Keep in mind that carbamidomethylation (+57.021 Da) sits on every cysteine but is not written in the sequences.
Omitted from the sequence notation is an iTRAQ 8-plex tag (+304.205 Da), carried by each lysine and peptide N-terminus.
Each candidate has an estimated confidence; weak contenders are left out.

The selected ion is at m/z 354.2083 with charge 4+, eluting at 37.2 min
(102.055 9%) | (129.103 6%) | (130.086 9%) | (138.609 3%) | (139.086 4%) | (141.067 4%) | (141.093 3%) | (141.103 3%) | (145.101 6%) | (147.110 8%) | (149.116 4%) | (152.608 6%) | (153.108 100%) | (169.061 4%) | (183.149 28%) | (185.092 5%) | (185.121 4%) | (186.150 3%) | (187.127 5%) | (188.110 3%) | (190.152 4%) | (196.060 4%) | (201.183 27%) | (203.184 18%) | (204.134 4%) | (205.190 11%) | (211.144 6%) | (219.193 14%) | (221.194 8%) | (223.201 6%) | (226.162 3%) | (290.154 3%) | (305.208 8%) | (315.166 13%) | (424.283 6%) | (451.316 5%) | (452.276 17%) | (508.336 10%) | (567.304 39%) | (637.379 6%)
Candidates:
  FDPIEGK - 0.99
Theoretical neutral mass: 1412.8125 Da | Cleavages seen: 5 of 6 | Precursor neutral mass: 1412.804 Da
Peak identities:
(102.055 9%) = imm(E) | (129.103 6%) = unknown | (130.086 9%) = unknown | (138.609 3%) = unknown | (139.086 4%) = unknown | (141.067 4%) = unknown | (141.093 3%) = unknown | (141.103 3%) = unknown | (145.101 6%) = unknown | (147.110 8%) = unknown | (149.116 4%) = unknown | (152.608 6%) = unknown | (153.108 100%) = unknown | (169.061 4%) = unknown | (183.149 28%) = unknown | (185.092 5%) = unknown | (185.121 4%) = unknown | (186.150 3%) = unknown | (187.127 5%) = unknown | (188.110 3%) = unknown | (190.152 4%) = unknown | (196.060 4%) = unknown | (201.183 27%) = unknown | (203.184 18%) = unknown | (204.134 4%) = unknown | (205.190 11%) = unknown | (211.144 6%) = unknown | (219.193 14%) = unknown | (221.194 8%) = unknown | (223.201 6%) = unknown | (226.162 3%) = y1^2 | (290.154 3%) = unknown | (305.208 8%) = whole tag | (315.166 13%) = unknown | (424.283 6%) = a1 | (451.316 5%) = y1 | (452.276 17%) = b1 | (508.336 10%) = y2 | (567.304 39%) = b2 | (637.379 6%) = y3

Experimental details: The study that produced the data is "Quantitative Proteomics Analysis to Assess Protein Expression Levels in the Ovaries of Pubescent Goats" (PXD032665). Sample organism: Capra hircus. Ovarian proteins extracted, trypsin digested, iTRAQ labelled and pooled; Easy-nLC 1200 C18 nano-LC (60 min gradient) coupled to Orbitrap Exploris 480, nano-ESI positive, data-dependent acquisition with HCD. Sample conditions: strain: Anhui white goat; material: ovary; itraq mix: prepubertal and pubertal ovaries. Digest: trypsin.